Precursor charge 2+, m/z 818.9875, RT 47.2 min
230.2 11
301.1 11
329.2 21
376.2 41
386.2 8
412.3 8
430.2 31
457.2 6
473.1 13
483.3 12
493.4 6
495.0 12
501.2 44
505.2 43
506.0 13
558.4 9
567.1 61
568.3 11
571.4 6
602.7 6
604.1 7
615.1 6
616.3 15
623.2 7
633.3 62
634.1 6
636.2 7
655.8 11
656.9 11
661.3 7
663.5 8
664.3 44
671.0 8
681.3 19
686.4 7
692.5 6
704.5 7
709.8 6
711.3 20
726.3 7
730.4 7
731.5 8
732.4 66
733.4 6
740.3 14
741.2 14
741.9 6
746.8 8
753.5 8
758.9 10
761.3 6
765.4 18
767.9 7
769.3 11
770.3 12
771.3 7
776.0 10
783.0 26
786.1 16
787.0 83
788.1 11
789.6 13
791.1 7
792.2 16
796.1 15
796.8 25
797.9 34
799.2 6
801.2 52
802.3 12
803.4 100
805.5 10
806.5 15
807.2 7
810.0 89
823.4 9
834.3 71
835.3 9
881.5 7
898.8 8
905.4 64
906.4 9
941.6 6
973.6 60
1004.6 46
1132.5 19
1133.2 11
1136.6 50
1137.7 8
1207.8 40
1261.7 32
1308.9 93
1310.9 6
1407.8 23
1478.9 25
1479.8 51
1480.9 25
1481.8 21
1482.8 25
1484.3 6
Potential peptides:
1) (tmt)-VTAYK(ac)AVQEK(tmt) (99%)
Theoretical neutral mass: 1635.9602 Da
Precursor error: +0.2 ppm
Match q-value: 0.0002
Neutral mass: 1635.960 Da
Fragment assignments: [(376.2, "y1 +K(tmt)"), (505.2, "y2 +E"), (633.3, "y3 +Q"), (732.4, "y4 +V"), (803.4, "y5 +A"), (973.6, "y6 +K(ac)"), (1136.6, "y7 +Y"), (1207.8, "y8 +A"), (329.2, "b1 +(tmt)-V"), (430.2, "b2 +T"), (501.2, "b3 +A"), (664.3, "b4 +Y"), (834.3, "b5 +K(ac)"), (905.4, "b6 +A"), (1004.6, "b7 +V"), (1132.5, "b8 +Q"), (1261.7, "b9 +E"), (616.3, "y3-NH3"), (412.3, "b2-H2O"), (483.3, "b3-H2O"), (301.1, "a1"), (473.1, "a3"), (636.2, "a4"), (810.0, "precursor-H2O++"), (506.0, "y2 isotope"), (733.4, "y4 isotope"), (835.3, "b5 isotope"), (906.4, "b6 isotope"), (1137.7, "y7 isotope")]

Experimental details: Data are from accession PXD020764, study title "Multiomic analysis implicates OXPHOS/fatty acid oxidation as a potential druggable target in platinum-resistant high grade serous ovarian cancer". The sample originates from Homo sapiens. The sample: material: cells; health: high grade serous ovarian cancer; extract: acetyl-lysine peptide enrichment (acetylome); multiplexed conditions: cell line pairs (platinum-sensitive and resistant), carboplatin 8 h, 24 h or vehicle, plus bridge channel. enzyme=trypsin. Run on Orbitrap Fusion, fragmented with CID. Fragment masses are of low resolution, good to about 0.5 m/z.